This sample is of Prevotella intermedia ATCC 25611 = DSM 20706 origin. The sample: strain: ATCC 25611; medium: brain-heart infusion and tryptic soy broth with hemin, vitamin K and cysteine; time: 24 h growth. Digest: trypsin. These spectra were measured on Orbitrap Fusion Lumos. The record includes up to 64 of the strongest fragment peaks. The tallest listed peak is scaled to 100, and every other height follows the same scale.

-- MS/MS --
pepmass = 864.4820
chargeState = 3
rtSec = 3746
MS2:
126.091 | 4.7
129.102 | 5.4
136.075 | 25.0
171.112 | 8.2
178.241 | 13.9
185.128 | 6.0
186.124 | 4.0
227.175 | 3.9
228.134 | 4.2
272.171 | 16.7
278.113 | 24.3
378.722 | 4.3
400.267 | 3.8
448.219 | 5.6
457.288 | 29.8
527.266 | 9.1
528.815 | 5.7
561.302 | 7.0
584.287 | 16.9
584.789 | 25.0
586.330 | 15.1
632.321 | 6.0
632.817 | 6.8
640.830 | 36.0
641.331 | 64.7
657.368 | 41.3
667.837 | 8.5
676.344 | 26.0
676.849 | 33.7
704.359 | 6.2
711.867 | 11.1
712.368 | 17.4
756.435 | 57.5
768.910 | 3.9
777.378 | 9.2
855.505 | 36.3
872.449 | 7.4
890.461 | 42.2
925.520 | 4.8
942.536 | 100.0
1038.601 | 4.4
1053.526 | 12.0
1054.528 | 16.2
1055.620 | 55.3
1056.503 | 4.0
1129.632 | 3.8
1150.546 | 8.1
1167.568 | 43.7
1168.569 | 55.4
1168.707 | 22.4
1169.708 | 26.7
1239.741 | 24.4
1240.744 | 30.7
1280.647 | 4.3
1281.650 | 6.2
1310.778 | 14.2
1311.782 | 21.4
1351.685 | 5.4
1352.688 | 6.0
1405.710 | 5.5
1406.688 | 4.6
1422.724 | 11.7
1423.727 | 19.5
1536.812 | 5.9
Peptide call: not identified
Observed mass: 2590.424 Da